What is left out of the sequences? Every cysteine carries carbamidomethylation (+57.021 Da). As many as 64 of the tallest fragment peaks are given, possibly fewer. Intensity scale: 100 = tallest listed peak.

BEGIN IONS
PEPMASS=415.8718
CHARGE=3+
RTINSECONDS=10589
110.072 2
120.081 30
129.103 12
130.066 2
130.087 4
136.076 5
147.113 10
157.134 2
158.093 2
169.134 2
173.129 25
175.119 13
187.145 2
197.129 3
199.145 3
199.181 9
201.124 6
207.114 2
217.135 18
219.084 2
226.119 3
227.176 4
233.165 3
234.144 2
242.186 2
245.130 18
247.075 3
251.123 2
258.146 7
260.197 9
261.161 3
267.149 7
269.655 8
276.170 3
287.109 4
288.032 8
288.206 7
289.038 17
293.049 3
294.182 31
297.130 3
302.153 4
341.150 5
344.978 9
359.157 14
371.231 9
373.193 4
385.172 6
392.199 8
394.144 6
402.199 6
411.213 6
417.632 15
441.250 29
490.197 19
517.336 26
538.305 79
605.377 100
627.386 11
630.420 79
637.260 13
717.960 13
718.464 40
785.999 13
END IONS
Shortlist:
#1 DKDMFAPFFK [0.99]
Modified residues: none
Chemical formula: C60H84N12O15S
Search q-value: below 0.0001
Protein's organism: Toxoplasma gondii
Measured neutral mass: 1244.594 Da
Order taken from the database: D1-D3
Peak identities:
  120.081 imm. F
  129.103 y1-H2O
  130.087 y1-NH3
  147.113 y1
  226.119 b2-H2O
  269.655 y4^2
  276.170 y2-H2O
  294.182 y2
  341.150 b3-H2O
  359.157 b3
  392.199 internal PFF
  394.144 internal DMF
  441.250 y3
  490.197 b4
  538.305 y4
  637.260 b5

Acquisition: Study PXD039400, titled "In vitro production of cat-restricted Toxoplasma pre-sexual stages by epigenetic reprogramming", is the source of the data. Organisms in this study: Homo sapiens and Toxoplasma gondii RH. The study tests whether the transcription factors AP2XII-1 and AP2XI-2 repress merozoite genes in Toxoplasma tachyzoites. Human fibroblasts were infected with an RH strain in which both factors carry auxin-inducible degrons. The cells were treated with indole-3-acetic acid for 24, 32 or 48 h or mock-treated, and whole-proteome changes were measured in three biological replicates per condition. Experimental condition: strain: RH AP2XII-1 mAID / AP2XI-2 mAID; material: infected human foreskin fibroblast cells; genotype: AP2XII-1 and AP2XI-2 conditional double knockdown (auxin-inducible degron); treatment: indole-3-acetic acid (AP2 depletion); time: 48 h; medium: DMEM with 10% fetal bovine serum. Digestion of the proteins employed trypsin. Tandem mass spectra were obtained on Q Exactive HF.